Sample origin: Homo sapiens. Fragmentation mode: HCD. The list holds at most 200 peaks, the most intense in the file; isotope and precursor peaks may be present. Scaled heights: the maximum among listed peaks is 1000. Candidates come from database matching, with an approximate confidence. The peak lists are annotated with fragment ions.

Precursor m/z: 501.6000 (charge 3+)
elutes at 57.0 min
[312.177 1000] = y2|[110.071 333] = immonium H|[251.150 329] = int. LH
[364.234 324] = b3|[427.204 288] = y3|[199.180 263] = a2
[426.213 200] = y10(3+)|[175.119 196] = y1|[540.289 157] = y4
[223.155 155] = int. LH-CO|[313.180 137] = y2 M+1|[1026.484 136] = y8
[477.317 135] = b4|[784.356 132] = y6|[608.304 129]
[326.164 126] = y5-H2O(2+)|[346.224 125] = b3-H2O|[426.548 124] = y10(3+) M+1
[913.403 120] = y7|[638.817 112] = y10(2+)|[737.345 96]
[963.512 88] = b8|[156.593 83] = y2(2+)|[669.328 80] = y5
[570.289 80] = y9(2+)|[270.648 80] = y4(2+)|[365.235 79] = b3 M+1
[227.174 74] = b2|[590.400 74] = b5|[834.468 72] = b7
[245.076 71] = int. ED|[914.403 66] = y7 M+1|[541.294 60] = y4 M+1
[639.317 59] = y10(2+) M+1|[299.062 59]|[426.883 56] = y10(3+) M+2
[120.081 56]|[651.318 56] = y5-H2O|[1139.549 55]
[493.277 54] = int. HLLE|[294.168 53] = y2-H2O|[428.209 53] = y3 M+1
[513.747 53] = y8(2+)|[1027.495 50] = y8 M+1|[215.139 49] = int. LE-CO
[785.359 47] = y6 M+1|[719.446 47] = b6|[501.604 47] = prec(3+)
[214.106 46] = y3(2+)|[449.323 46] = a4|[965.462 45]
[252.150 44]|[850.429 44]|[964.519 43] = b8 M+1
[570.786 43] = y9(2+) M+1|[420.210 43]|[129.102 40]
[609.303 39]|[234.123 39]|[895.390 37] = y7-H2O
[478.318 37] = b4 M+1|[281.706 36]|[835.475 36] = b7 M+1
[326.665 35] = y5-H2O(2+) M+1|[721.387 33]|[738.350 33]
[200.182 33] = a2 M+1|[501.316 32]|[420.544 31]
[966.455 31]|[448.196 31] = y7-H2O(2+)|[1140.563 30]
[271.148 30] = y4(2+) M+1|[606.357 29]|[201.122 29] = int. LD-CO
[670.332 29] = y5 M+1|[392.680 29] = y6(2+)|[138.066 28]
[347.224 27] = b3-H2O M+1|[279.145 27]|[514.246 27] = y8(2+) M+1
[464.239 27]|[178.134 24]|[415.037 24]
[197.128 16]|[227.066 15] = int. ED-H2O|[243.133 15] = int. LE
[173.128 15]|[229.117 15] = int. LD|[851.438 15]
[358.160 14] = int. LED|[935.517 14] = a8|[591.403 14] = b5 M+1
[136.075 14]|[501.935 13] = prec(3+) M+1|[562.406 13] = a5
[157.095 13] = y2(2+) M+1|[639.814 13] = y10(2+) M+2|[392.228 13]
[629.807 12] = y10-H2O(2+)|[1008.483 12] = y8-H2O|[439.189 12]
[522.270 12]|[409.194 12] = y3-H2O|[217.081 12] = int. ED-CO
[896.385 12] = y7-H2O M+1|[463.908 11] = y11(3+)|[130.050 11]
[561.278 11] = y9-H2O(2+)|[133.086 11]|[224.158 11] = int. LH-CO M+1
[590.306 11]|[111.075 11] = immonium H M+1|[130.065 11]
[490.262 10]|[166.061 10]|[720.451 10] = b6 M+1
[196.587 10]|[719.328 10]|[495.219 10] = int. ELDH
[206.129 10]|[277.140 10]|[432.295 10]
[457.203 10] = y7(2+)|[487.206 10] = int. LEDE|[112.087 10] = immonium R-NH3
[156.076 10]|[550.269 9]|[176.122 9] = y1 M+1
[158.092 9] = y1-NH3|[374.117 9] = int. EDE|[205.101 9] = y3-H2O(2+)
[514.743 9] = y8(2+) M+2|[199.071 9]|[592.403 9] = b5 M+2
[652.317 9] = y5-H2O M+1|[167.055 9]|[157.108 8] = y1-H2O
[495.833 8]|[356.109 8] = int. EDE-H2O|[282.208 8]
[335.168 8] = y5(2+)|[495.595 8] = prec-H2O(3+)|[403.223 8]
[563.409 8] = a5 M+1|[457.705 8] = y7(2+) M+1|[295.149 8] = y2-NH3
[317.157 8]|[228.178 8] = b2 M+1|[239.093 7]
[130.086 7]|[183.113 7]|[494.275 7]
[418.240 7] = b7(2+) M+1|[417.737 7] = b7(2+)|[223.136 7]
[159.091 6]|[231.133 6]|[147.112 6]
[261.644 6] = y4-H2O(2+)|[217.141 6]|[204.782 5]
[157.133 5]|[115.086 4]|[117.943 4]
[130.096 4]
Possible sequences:
#1 LLHLLEDELDHR	very likely, 90%
Elemental formula: C66H107N19O21
Mass error: -7.1 ppm
Species: Homo sapiens
Order not shown by the fragments: none